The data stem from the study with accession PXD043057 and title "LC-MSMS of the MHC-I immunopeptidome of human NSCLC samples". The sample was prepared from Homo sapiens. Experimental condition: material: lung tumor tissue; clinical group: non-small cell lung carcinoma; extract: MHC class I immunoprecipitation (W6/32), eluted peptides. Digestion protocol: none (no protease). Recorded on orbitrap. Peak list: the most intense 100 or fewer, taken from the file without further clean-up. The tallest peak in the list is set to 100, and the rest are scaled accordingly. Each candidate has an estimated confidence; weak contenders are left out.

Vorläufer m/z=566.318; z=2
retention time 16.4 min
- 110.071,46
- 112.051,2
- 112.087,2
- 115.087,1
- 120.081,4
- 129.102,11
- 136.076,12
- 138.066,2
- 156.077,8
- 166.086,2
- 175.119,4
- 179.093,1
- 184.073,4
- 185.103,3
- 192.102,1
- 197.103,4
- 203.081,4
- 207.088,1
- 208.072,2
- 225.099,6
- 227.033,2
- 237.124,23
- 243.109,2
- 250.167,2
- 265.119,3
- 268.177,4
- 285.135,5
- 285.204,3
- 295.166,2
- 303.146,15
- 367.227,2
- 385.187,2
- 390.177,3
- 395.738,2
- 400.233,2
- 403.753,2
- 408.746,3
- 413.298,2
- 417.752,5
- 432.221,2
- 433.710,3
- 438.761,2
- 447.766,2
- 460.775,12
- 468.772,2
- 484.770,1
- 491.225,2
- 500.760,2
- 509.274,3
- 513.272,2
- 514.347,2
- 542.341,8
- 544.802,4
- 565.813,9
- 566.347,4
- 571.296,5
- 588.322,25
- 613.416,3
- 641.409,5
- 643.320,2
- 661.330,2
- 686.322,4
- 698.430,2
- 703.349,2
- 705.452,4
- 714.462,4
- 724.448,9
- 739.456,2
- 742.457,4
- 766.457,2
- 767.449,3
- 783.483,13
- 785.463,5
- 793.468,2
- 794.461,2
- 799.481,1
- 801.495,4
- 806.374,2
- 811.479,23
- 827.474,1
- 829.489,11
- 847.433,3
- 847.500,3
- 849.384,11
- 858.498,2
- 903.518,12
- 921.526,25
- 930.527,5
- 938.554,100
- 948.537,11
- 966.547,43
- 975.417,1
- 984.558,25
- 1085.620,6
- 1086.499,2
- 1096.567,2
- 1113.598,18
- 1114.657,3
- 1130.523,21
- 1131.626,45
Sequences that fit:
* KRKEVTSHF (prob. 99%)
Modifications: none | Elemental formula: C50H82N16O14 | Monoisotopic mass: 1130.6196 Da | Explained intensity: 49% | Backbone bonds with an ion: 7 of 8 | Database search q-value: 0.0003 | Protein: Alpha-taxilin (TXLNA, P40222) | Location: 269-277 | Residues whose order the peaks leave open: K1-R2
Fragment annotation: a8 938.554; imm(H) 110.071; prec 1131.626; b8 966.547; b7-H2O 811.479; y2 303.146; b7 829.489; b8-H2O 948.537; b6-H2O 724.448; b4 542.341; y2-H2O 285.135; b5 641.409; imm(F) 120.081; a6 714.462; a7 801.495; b6 742.457; b2-NH3 268.177; a5 613.416; b2 285.204; y3 390.177; y7 847.433; imm(R-NH3) 112.087; y1 166.086; b3 413.298; a4 514.347; y4 491.225